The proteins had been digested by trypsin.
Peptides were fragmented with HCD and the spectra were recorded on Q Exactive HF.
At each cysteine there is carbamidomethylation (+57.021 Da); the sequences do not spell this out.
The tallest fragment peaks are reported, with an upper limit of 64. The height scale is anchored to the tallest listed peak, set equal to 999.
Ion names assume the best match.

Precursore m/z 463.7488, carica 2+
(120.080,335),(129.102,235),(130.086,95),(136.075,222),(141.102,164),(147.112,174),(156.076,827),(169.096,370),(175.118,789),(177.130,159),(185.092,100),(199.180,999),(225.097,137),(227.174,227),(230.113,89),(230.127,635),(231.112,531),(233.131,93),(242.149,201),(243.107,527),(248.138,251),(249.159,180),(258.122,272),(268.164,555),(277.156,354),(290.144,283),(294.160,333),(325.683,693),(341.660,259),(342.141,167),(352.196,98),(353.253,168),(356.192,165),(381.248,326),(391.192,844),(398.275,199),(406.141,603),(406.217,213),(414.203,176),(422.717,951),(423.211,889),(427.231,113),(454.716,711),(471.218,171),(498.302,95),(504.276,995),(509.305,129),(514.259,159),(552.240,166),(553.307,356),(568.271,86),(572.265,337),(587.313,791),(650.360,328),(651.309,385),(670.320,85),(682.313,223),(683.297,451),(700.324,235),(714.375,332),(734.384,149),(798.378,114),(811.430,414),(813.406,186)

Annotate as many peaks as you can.
y_1 (156.076); a_2 (199.180); y_2-H2O (225.097); b_2 (227.174); y_2 (243.107); y_6-H2O++ (341.660); y_3 (356.192); y_4 (471.218); y_5 (572.265); y_6-H2O (682.313); y_6-NH3 (683.297); y_6 (700.324); y_7 (813.406)

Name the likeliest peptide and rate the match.
ILQTDLSH (prob. 99%)